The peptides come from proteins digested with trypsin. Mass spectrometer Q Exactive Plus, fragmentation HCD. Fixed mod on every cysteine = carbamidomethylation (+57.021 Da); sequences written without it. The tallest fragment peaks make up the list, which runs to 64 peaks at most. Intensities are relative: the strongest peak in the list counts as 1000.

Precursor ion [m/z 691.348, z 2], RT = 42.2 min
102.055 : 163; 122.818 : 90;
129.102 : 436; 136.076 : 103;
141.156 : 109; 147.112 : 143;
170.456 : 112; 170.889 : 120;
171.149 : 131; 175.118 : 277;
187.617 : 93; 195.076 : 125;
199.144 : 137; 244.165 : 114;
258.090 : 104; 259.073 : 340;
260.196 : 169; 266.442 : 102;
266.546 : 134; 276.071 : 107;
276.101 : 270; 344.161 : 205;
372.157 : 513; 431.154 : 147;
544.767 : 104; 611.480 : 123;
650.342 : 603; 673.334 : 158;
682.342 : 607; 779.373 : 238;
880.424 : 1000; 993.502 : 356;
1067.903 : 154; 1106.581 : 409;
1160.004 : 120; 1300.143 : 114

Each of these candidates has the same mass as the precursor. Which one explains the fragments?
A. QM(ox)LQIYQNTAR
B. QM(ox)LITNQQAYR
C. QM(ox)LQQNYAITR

Choice B (QM(ox)LITNQQAYR). Totals of matched b and y ions: 4 for A, 6 for B and 4 for C.

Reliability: 99%
Peak labels: [(175.118, "y1+ +R"), (779.373, "y6+"), (880.424, "y7+ +T"), (993.502, "y8+ +I"), (1106.581, "y9+ +L"), (276.101, "b2+ +QM(ox)"), (258.090, "b2-H2O+"), (259.073, "b2-NH3+"), (372.157, "b3-NH3+"), (682.342, "precursor-H2O++"), (136.076, "imm(Y)")]